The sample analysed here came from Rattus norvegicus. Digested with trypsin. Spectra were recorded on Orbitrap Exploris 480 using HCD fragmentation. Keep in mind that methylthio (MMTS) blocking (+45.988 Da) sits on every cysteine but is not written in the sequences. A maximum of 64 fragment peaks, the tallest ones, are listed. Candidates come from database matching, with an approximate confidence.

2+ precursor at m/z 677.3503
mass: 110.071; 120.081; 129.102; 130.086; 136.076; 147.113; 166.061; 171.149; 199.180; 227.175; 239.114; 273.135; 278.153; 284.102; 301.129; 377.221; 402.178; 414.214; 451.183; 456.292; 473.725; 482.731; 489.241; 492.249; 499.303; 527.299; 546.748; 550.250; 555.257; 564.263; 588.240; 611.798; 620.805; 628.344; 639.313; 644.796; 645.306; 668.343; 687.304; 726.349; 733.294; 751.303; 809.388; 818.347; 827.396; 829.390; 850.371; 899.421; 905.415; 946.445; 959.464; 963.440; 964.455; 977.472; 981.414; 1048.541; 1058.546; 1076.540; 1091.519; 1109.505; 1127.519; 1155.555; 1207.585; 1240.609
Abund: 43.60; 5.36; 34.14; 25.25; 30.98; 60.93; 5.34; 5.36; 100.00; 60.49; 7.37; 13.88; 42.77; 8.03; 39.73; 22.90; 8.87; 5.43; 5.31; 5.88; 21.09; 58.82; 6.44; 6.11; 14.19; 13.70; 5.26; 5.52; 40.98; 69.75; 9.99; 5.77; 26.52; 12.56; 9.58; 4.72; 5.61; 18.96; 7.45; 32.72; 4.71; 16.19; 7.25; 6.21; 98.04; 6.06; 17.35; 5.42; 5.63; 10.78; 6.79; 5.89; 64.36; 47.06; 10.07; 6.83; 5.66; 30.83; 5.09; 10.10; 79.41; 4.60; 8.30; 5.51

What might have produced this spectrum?
1) IIYHTSFDVMK | 0.99

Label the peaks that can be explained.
{"imm. H": 110.071, "imm. F": 120.081, "y1-H2O": 129.102, "y1-NH3": 130.086, "imm. Y": 136.076, "y1": 147.113, "a2": 199.180, "b2": 227.175, "int. HT": 239.114, "int. YH-CO": 273.135, "y2": 278.153, "int. YH": 301.129, "y3": 377.221, "int. YHT": 402.178, "int. IYH": 414.214, "int. TSFD": 451.183, "y8-H2O 2+": 473.725, "y8 2+": 482.731, "b8 2+": 489.241, "y4": 492.249, "a4": 499.303, "b4": 527.299, "y9-H2O 2+": 555.257, "y9 2+": 564.263, "y10-H2O 2+": 611.798, "y10 2+": 620.805, "b5": 628.344, "y5": 639.313, "prec-H2O 2+": 668.343, "y6": 726.349, "y7-H2O": 809.388, "y7": 827.396, "y8-H2O": 946.445, "b8-H2O": 959.464, "y8": 964.455, "b8": 977.472, "a9": 1048.541, "b9": 1076.540, "y9-H2O": 1109.505, "y9": 1127.519, "b10": 1207.585, "y10": 1240.609}

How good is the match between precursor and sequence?
Theoretical m/z 677.3472; mass error +4.6 ppm.

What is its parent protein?
Sulfotransferase 1C1 (Sult1c1, P50237), residues 232 to 242; it is shared, with other genes numbering 1.

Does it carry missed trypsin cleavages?
Missed sites: 0.

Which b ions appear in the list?
b2, b4, b5, b8, b9 and b10.